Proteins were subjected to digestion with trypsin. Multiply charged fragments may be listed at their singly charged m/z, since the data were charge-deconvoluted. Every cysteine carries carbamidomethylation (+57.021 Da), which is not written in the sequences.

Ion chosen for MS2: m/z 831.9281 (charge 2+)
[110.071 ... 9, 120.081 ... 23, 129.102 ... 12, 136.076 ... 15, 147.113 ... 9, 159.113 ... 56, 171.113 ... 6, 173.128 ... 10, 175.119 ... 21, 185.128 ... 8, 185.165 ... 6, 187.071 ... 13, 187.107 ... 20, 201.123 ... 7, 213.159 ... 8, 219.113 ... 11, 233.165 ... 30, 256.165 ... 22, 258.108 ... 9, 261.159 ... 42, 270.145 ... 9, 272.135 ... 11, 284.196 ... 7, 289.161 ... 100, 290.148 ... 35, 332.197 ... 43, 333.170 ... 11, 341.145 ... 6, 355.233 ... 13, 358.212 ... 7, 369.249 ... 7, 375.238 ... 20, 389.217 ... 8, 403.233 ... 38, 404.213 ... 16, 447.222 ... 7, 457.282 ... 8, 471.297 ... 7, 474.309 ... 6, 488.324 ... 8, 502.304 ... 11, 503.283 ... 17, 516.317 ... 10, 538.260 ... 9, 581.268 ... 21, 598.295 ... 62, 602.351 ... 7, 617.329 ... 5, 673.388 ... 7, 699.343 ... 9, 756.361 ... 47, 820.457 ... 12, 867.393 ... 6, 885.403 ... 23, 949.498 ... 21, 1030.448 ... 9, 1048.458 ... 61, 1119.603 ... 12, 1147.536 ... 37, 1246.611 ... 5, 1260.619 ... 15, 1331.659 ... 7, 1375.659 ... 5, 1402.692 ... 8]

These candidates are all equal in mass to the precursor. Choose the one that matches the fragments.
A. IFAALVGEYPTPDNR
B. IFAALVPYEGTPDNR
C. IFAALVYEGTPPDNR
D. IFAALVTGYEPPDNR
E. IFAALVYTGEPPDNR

C

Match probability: 99%
Peak labels:
289.16 → y2+
598.30 → y5+
1048.46 → y9+
756.36 → y7+
332.20 → b3+
261.16 → b2+
403.23 → b4+
1147.54 → y10+
290.15 → FAA internal
233.17 → a2+
885.40 → y8+
120.08 → imm(F)
256.17 → AAL internal
581.27 → y5-NH3+
175.12 → y1+
375.24 → a4+
1260.62 → y11+
136.08 → imm(Y)
187.07 → EG internal
355.23 → AALV internal
219.11 → FA internal
272.14 → y2-NH3+
516.32 → b5+
699.34 → y6+
1030.45 → y9-H2O+
185.13 → AL internal
488.32 → a5+
1402.69 → y13+
213.16 → LV internal
1331.66 → y12+
284.20 → ALV internal
185.17 → LV-CO internal
867.39 → y8-H2O+